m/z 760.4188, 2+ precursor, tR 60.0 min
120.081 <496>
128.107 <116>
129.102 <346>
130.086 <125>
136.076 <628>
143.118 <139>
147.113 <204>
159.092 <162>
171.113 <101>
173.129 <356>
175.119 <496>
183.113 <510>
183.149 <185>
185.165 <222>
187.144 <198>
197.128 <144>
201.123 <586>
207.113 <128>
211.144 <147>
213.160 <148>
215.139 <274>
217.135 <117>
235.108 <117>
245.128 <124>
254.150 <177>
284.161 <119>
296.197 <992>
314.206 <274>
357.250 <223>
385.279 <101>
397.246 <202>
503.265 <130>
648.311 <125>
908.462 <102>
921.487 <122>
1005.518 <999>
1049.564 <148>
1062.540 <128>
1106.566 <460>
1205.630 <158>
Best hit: no confident match

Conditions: Taxonomy: Mus musculus. Sample details: material: kidney mitochondrial membranes; genotype: wild type; health: healthy; time: age 4-5 weeks. The proteins underwent trypsin digestion. Spectra were recorded on Q Exactive HF using HCD fragmentation.